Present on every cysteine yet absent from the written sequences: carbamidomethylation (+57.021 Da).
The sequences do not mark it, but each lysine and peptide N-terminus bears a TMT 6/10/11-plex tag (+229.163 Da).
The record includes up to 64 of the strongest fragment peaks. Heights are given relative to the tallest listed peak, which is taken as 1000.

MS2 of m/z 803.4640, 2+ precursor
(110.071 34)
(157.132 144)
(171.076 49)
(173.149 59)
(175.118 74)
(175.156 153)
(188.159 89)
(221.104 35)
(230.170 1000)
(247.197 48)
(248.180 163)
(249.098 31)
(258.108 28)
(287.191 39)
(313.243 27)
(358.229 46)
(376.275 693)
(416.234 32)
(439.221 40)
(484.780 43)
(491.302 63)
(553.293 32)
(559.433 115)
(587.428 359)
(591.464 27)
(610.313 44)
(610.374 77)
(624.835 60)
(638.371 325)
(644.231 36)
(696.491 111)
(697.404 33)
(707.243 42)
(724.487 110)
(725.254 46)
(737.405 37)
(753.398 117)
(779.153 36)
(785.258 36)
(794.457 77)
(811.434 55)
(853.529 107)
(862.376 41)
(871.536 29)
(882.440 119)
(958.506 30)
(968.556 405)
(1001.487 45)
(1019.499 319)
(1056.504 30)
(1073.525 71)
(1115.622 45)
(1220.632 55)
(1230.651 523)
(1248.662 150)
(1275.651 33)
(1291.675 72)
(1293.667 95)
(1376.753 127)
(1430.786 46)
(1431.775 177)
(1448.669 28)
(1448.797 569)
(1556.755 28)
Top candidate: KHEDFDK 99%
Mods: only the fixed ones; Molecular formula: C64[13C]12H119N14[15N]3O20; Taxon: Mus musculus
What each peak is:
110.071: H immonium
230.170: whole tag
376.275: y1
484.780: b4^2+
491.302: y2
559.433: a1
587.428: b1
638.371: y3
696.491: a2
724.487: b2
753.398: y4
794.457: precursor-18^2+
853.529: b3
882.440: y5
968.556: b4
1001.487: y6-18
1019.499: y6
1115.622: b5
1230.651: b6

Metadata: Sample origin: Mus musculus. Recorded for this sample: strain: C57BL/6J; genotype: wild type. Protease for the digest: trypsin. Instrument for these spectra: Orbitrap Fusion Lumos.